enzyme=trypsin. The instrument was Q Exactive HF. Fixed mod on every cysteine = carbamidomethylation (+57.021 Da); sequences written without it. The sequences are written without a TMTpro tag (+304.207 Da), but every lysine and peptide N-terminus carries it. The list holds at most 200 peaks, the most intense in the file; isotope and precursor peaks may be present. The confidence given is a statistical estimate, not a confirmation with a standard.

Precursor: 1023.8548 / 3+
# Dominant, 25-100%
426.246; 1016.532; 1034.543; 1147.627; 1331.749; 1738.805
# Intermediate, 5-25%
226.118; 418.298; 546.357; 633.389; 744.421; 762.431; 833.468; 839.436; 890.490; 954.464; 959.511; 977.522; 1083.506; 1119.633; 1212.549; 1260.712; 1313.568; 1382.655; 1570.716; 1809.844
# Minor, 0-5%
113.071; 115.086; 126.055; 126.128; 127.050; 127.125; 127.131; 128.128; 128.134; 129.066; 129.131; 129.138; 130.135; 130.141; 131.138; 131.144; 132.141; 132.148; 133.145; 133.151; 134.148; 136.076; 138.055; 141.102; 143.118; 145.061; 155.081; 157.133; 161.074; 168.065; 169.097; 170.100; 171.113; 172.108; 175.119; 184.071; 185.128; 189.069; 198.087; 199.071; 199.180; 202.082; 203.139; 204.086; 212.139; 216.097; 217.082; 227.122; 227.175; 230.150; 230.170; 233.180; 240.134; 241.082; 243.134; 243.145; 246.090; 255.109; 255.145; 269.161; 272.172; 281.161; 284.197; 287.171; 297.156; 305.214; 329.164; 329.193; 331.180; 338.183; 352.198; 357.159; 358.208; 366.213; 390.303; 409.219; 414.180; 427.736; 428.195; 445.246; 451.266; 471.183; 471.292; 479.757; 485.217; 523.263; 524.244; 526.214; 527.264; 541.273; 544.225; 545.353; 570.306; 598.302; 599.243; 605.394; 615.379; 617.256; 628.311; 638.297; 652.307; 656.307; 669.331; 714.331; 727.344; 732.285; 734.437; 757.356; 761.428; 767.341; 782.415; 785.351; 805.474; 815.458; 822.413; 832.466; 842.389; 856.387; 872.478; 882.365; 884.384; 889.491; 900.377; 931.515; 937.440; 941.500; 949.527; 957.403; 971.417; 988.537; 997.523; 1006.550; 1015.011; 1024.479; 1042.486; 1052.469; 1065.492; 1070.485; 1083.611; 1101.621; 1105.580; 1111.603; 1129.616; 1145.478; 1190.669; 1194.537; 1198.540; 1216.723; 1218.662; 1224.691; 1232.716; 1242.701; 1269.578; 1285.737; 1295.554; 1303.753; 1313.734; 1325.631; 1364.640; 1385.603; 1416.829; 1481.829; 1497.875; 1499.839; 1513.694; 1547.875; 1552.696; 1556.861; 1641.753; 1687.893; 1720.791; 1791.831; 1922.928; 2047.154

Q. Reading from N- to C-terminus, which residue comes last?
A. Arginine, symbol R.

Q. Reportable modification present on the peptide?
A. Modifications to report: none.

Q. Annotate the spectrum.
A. 126.128 -> reporter ion, 127.050 -> internal GS-H2O, 127.125 -> reporter ion, 127.131 -> reporter ion, 128.128 -> reporter ion, 128.134 -> reporter ion, 129.066 -> internal AG, 129.131 -> reporter ion, 129.138 -> reporter ion, 130.135 -> reporter ion, 130.141 -> reporter ion, 131.138 -> reporter ion, 131.144 -> reporter ion, 132.141 -> reporter ion, 132.148 -> reporter ion, 133.145 -> reporter ion, 133.151 -> reporter ion, 134.148 -> reporter ion, 141.102 -> internal AP-CO, 143.118 -> internal GI-CO, 145.061 -> internal GS, 155.081 -> internal PG, 157.133 -> internal LA-CO, 161.074 -> internal GM-CO, 169.097 -> internal AP, 170.100 -> internal AP isotope, 171.113 -> internal GI, 175.119 -> y(1), 184.071 -> internal GSG-H2O, 185.128 -> internal LA, 189.069 -> internal GM, 198.087 -> internal QS-H2O, 199.071 -> internal SE-H2O, 199.180 -> internal IL-CO, 202.082 -> internal GSG, 216.097 -> internal QS, 217.082 -> internal SE, 226.118 -> internal PAG, 227.122 -> internal PAG isotope, 227.175 -> internal IL, 240.134 -> internal APA, 243.134 -> internal LE, 246.090 -> internal GMG, 255.145 -> y(2)-NH3, 272.172 -> y(2), 284.197 -> internal GIL, 297.156 -> internal APAG, 305.214 -> intact tag, 329.193 -> y(3), 357.159 -> internal PAGM, 390.303 -> a(1), 409.219 -> y(4)-NH3, 414.180 -> internal PAGMG, 418.298 -> b(1), 426.246 -> y(4), 523.263 -> y(5)-H2O, 524.244 -> y(5)-NH3, 527.264 -> internal PAGMGL, 541.273 -> y(5), 546.357 -> b(2), 605.394 -> a(3), 615.379 -> b(3)-H2O, 633.389 -> b(3), 652.307 -> y(6)-NH3, 669.331 -> y(6), 734.437 -> a(4), 744.421 -> b(4)-H2O, 757.356 -> y(14)++, 762.431 -> b(4), 782.415 -> y(7), 805.474 -> a(5), 815.458 -> b(5)-H2O, 822.413 -> y(8)-NH3, 833.468 -> b(5), 839.436 -> y(8), 872.478 -> b(6)-H2O, 890.490 -> b(6), 937.440 -> y(9)-NH3, 949.527 -> a(7), 954.464 -> y(9), 959.511 -> b(7)-H2O, 977.522 -> b(7), 1006.550 -> a(8), 1016.532 -> b(8)-H2O, 1034.543 -> b(8), 1065.492 -> y(10)-H2O, 1083.506 -> y(10), 1119.633 -> a(9), 1129.616 -> b(9)-H2O, 1147.627 -> b(9), 1194.537 -> y(11)-H2O, 1212.549 -> y(11), 1232.716 -> a(10), 1242.701 -> b(10)-H2O, 1260.712 -> b(10), 1303.753 -> a(11), 1313.734 -> b(11)-H2O, 1325.631 -> y(12), 1331.749 -> b(11), 1364.640 -> y(13)-H2O, 1382.655 -> y(13), 1481.829 -> b(13)-H2O, 1499.839 -> b(13), 1513.694 -> y(14), 1552.696 -> y(15)-H2O, 1556.861 -> b(14), 1570.716 -> y(15), 1641.753 -> y(16), 1687.893 -> b(15), 1720.791 -> y(17)-H2O, 1738.805 -> y(17), 1791.831 -> y(18)-H2O, 1809.844 -> y(18), 1922.928 -> y(19)

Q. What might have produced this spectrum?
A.
1) LQSEAGSGILAPAGMGLEEDGLQDPGPR [0.99]

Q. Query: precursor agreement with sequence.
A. Expected m/z 1023.8542; deviation +0.5 ppm.

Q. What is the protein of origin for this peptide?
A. Rab11 family-interacting protein 5 (Rab11fip5, A0A0G2K1W1), residues 651 to 678.

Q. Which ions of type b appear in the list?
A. b1, b2, b3, b4, b5, b6, b7, b8, b9, b10, b11, b13, b14 and b15.

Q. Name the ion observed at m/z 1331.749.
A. The ion b(11) gives the peak at m/z 1331.749; it corresponds to the first 11 residues (LQSEAGSGILA), charge 1+.